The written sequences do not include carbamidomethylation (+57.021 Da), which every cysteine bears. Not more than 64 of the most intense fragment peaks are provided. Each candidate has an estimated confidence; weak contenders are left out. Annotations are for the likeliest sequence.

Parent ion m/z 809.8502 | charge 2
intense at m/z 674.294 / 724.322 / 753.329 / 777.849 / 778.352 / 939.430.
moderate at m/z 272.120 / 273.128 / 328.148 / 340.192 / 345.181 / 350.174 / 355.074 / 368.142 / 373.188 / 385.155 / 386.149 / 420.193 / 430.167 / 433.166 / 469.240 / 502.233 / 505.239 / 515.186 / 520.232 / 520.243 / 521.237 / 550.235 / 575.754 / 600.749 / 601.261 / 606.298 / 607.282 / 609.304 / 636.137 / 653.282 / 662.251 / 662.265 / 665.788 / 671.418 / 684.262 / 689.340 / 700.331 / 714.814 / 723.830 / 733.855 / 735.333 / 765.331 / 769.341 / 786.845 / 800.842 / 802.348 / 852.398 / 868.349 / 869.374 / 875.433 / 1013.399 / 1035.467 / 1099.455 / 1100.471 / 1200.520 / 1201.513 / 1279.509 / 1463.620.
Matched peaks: b3 272.120; y3 340.192; y4 469.240; b5-H2O 502.233; b5 520.243; y9++ 550.235; y10++ 600.749; y5 606.298; b6-H2O 662.265; y11++ 674.294; y12-H2O++ 714.814; y12++ 723.830; y6-H2O 735.333; y6 753.329; p-CH4SO++ 777.849; p-H2O++ 800.842; y7 852.398; y8-CH4SO 875.433; y8 939.430; b9 1013.399; y9-CH4SO 1035.467; y9 1099.455; y10 1200.520; b11 1279.509; b13 1463.620
Hits:
1) GDVFTCSVM(ox)HEALH, 99%
Formula: C68H103N19O23S2 | Monoisotopic mass: 1617.6916 Da | Precursor error: -3.5 ppm | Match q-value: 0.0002 | Precursor neutral mass: 1617.686 Da | Termini: one end was not made by the enzyme | Order not shown by the fragments: G1-D2, A12-L13

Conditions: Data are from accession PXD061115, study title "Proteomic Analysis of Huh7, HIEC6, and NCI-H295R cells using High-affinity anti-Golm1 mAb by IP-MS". The sample was sourced from Homo sapiens. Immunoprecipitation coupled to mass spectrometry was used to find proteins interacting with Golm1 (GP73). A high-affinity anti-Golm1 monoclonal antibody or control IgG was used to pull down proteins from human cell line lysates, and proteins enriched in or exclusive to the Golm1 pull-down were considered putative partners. Sample details: strain: NCI-H295R; treatment: control IgG pull-down; extract: immunoprecipitation. Enzymatic digestion was performed using trypsin. Note that the instrument was Bruker Daltonics timsTOF series.